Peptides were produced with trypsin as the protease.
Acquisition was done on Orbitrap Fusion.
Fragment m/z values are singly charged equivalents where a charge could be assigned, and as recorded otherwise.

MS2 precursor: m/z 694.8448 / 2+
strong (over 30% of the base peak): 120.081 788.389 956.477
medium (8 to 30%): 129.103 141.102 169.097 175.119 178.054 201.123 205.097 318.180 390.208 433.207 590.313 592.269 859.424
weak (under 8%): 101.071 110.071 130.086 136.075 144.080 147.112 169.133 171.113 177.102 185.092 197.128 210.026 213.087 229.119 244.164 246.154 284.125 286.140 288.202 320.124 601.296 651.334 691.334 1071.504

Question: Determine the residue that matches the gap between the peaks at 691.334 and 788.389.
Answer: A residue mass of 97.053, that of proline (P), matches the observed gap of 97.055.

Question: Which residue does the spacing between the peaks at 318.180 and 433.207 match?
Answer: The gap amounts to 115.027; the matching residue is aspartate (D) at residue mass 115.027.

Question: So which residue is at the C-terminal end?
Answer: Arginine, i.e. R.

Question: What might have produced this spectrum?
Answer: {"FGLDPAPVSDNTR": "99%"}

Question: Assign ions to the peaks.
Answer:
956.477 y9
788.389 y7
120.081 imm F
205.097 b2
433.207 b4
859.424 y8
169.097 int(PA)
141.102 int(PA-CO)
175.119 y1
318.180 b3
390.208 y3
592.269 y5
201.123 int(LD-CO)
229.119 int(LD)
286.140 int(GLD)
197.128 int(PV)
169.133 int(PV-CO)
1071.504 y10
601.296 b6
691.334 y6
177.102 a2
284.125 int(DPA)
213.087 int(DP)
171.113 int(GL)
185.092 int(DP-CO)

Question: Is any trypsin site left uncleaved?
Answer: Missed sites: 0.